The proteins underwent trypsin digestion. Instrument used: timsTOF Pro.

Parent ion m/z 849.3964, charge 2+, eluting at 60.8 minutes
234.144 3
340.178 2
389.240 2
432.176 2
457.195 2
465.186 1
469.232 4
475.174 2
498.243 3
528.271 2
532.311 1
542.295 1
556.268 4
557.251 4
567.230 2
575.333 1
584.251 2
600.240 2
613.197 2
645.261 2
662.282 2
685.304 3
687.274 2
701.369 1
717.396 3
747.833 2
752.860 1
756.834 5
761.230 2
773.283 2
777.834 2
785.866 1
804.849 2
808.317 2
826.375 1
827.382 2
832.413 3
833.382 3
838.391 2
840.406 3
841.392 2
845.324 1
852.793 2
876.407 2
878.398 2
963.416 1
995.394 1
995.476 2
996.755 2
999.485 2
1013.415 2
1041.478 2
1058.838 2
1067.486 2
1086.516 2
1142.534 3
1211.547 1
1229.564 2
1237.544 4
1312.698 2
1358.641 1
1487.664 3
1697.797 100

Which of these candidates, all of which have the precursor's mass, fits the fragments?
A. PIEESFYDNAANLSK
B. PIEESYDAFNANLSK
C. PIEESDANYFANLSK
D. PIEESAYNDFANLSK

Candidate A. b and y ion matches: 13 for A, 9 for B, 9 for C and 9 for D.

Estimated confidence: good
Peak identities: 234.14 y2, 532.31 y5, 717.40 y7, 832.41 y8, 995.48 y9, 498.24 y9++, 1142.53 y10, 1229.56 y11, 1358.64 y12, 1487.66 y13, 469.23 b4, 556.27 b5, 1237.54 b11, 1211.55 y11-H2O, 963.42 b8-H2O, 840.41 prec-H2O++, 1697.80 prec